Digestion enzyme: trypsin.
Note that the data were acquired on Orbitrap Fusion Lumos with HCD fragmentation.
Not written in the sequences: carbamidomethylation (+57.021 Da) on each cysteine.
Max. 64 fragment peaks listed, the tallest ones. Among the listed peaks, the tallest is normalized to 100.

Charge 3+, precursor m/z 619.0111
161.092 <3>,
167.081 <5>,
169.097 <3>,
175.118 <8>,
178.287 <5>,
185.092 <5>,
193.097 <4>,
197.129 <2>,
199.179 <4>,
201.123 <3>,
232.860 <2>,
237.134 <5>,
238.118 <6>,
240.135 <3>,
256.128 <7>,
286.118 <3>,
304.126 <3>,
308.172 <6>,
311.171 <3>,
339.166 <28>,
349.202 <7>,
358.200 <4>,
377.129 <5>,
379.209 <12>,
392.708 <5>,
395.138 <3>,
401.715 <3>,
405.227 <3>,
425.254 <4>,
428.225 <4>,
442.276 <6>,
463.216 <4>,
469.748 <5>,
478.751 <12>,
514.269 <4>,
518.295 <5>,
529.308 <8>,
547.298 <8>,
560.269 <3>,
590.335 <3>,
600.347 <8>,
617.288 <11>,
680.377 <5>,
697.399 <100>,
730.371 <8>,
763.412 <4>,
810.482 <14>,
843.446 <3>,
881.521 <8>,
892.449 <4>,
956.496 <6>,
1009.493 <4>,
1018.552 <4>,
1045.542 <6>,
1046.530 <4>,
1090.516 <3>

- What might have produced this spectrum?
  VHAAPAAPSATALPASPVAR
ID confidence: near certain, 99%

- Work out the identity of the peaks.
  int PS-H2O = 167.081 | int AP = 169.097 | y1 = 175.118 | int PS = 185.092 | int PV = 197.129 | b2 = 237.134 | int APS-H2O = 238.118 | int AAP = 240.135 | int APS = 256.128 | b3 = 308.172 | int AAPA = 311.171 | y7²⁺ = 349.202 | b8²⁺ = 358.200 | b4 = 379.209 | b9-H2O²⁺ = 392.708 | b9²⁺ = 401.715 | y4-NH3 = 425.254 | b10-H2O²⁺ = 428.225 | y4 = 442.276 | b11-H2O²⁺ = 478.751 | b12-H2O²⁺ = 514.269 | y11-H2O²⁺ = 518.295 | y5 = 529.308 | b6 = 547.298 | y6 = 600.347 | y7-NH3 = 680.377 | y7 = 697.399 | y8 = 810.482 | y9 = 881.521 | b11-H2O = 956.496 | b12 = 1045.542

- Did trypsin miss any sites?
  There are none.